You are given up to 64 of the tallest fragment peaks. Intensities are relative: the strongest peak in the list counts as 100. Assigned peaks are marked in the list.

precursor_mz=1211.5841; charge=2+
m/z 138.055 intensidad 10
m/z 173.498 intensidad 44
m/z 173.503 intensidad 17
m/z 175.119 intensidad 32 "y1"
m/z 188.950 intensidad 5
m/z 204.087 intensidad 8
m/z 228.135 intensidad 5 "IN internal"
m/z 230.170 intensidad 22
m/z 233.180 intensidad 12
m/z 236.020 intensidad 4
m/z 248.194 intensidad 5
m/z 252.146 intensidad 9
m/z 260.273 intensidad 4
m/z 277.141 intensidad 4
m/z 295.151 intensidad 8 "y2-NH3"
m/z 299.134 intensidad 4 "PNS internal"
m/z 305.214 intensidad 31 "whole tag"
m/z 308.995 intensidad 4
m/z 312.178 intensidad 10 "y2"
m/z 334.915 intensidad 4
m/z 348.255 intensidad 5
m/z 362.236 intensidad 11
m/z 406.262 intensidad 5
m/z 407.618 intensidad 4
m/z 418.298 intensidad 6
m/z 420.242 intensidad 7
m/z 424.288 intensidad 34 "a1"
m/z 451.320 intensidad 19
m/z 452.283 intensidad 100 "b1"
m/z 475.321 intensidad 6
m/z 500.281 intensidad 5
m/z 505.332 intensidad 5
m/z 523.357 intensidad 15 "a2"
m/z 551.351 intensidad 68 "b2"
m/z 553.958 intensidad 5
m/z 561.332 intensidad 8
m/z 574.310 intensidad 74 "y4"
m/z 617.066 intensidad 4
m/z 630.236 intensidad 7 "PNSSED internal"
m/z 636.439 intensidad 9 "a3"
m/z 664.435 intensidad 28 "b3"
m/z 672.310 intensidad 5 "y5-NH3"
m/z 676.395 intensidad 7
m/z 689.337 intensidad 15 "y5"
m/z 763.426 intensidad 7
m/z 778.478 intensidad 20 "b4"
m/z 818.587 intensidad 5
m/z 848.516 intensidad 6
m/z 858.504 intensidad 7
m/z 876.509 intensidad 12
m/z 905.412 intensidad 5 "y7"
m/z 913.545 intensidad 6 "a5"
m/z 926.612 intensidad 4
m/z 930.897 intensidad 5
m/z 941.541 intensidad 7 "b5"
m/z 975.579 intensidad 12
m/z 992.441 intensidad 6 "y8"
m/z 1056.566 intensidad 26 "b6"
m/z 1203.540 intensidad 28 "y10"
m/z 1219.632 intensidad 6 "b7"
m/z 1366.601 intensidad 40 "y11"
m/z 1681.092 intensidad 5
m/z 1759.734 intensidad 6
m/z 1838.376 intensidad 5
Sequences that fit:
1. [+304.2071]-FVINYDYPNSSEDYVHR [confident]
Calculated mass: 2421.1562 Da
Precursor mass error: -1.0 ppm
Matched intensity: 64%
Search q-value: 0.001
Protein: RNA helicase (Ddx17, A6HSS3)
Location: 410-426
Neutral mass: 2421.154 Da
Residues the ladder does not order: P8-N9, S11-E12, Y14-V15

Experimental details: Taxon: Rattus norvegicus. Experimental condition: material: whole brain. Cleavage enzyme: trypsin. Measured on Orbitrap Fusion (HCD).